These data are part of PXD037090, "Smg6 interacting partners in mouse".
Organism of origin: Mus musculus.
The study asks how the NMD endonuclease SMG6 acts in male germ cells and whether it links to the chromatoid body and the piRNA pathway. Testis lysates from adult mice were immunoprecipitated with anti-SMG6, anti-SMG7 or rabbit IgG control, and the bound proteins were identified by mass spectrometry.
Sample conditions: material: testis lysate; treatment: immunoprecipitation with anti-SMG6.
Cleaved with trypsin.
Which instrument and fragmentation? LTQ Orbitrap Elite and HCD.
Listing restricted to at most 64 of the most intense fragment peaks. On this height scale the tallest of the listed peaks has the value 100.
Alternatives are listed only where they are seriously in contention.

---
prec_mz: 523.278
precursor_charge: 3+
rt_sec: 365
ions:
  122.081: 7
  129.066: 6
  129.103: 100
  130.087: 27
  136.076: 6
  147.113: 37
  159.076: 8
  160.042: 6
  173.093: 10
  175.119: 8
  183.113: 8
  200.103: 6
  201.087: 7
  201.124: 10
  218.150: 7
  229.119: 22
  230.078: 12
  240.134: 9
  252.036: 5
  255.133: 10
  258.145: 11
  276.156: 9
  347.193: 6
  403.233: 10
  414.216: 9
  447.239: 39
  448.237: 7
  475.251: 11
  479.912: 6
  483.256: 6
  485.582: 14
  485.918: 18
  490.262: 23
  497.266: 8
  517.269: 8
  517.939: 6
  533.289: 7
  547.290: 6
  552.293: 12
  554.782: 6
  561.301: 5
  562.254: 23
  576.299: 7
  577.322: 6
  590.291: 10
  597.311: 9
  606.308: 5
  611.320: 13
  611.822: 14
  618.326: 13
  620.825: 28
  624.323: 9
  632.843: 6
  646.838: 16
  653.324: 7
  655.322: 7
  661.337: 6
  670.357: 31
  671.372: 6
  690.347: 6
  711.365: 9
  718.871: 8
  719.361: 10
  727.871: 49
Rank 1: IDVHRKENTGAAEK
Posterior probability: 0.99
Modifications: none
Molecular formula: C65H110N22O23
Matched intensity: 67%
Backbone bonds with an ion: 10 of 13
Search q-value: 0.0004
Protein: Insulin-like growth factor 2 mRNA-binding protein 3 (Igf2bp3, Q9CPN8)
Species: Mus musculus
Order taken from the database: R5-E7, G10-A11
Ions assigned: y1-H2O at 129.103; y13++ at 727.871; b4-H2O at 447.239; y1 at 147.113; y12++ at 670.357; y11++ at 620.825; y1-NH3 at 130.087; b2 at 229.119; y13+++ isotope at 485.918; b12++ at 646.838; y13+++ at 485.582; y11-H2O++ at 611.822; b11++ at 611.320; y10++ at 552.293; y5 at 475.251; y2-H2O at 258.145; a2 at 201.124; internal AE-CO at 173.093; y13-NH3++ at 719.361; b13++ at 711.365; y11+++ at 414.216; y2 at 276.156; y13-H2O++ at 718.871; internal TG at 159.076; internal AE at 201.087; y6 at 576.299; internal GA at 129.066; y7 at 690.347; b9++ at 547.290; y3 at 347.193; internal GAA at 200.103